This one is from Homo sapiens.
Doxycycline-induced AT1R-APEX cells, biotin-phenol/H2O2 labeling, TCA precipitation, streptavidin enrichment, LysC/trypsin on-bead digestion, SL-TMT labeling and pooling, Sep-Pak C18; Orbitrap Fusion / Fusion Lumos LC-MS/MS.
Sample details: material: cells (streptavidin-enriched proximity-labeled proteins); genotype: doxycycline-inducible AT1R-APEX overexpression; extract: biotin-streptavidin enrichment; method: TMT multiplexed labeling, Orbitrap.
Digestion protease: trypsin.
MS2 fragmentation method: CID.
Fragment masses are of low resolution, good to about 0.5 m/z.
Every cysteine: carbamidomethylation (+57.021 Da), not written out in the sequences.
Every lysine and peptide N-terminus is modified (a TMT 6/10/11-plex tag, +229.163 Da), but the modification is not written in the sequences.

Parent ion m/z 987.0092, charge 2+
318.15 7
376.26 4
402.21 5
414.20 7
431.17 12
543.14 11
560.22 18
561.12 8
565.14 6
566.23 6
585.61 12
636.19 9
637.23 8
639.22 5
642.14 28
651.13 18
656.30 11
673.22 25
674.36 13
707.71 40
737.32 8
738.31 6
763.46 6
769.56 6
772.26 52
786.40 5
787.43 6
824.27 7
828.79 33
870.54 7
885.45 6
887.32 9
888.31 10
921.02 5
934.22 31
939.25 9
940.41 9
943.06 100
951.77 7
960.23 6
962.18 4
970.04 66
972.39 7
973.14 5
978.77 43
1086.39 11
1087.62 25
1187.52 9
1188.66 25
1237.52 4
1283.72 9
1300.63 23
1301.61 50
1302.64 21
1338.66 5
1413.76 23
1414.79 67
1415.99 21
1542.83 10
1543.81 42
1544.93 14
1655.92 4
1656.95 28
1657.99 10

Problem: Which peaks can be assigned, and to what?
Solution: [(318.15, "y3"), (431.17, "y4"), (560.22, "y5"), (673.22, "y6"), (786.40, "y7"), (887.32, "y8"), (402.21, "b2"), (565.14, "b3"), (636.19, "b4"), (737.32, "b5"), (824.27, "b6"), (1086.39, "b8"), (1187.52, "b9"), (1300.63, "b10"), (1413.76, "b11"), (1542.83, "b12"), (1655.92, "b13"), (414.20, "y4-NH3"), (543.14, "y5-NH3"), (656.30, "y6-NH3"), (870.54, "y8-NH3"), (978.77, "precursor-NH3²⁺"), (561.12, "y5+i"), (674.36, "y6+i")]

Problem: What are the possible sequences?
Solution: ATYATSDFTLLELNNA
Estimated probability: 99%

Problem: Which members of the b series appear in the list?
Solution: b2, b3, b4, b5, b6, b8, b9, b10, b11, b12 and b13.

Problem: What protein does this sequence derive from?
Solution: Protease 1 (P15636, Achromobacter lyticus), residues 312 to 327.